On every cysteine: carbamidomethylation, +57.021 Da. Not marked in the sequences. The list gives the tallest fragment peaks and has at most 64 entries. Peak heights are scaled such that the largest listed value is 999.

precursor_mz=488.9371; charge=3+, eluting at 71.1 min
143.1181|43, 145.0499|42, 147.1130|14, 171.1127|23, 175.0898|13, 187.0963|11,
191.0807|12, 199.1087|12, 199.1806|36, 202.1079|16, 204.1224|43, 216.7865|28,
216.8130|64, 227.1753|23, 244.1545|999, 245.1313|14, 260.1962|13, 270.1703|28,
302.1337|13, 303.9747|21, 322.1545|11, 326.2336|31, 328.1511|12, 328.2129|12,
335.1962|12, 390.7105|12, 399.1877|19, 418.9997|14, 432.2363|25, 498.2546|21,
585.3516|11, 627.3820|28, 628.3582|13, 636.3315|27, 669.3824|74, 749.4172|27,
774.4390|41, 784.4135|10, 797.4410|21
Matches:
#1 GLPTEAVQPFHLR - 90%
Modifications: none
Explained intensity: 12%
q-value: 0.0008
From protein: U5 small nuclear ribonucleoprotein TSSC4 (TSSC4, Q1LZD3)
Protein positions: 67-79
Protein's organism: Bos taurus
Neutral mass: 1463.789 Da
Order taken from the database: G1-L2, P3-E5, A6-V7, P9-R13
Explained peaks: y5 (669.38), y5^2+ (335.20), y6 +Q (797.44), y11^3+ (432.24), b2 +GL (171.11), b5 +PTE (498.25), y6-NH3^2+ (390.71), a2 (143.12)

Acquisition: Species sampled: Bos taurus. The study asks how a high versus moderate plane of nutrition from 2 to 12 weeks of age affects the proteome of the hypothalamic arcuate nucleus in dairy bull calves, in the context of earlier reproductive development. Arcuate nucleus tissue was collected at 12 weeks of age from calves in both diet groups and analysed by label-free proteomics, alongside miRNA and mRNA sequencing. Tissue homogenised with beads, protein extracted and digested with the PreOmics iST kit; peptides in 3% acetonitrile/0.1% formic acid analysed by label-free nanoLC-MS/MS on an M-Class UPLC coupled to a Q Exactive HF-X; MaxQuant/Andromeda search. The sample: material: hypothalamic arcuate nucleus. The sample was digested using trypsin. Fragmented using HCD.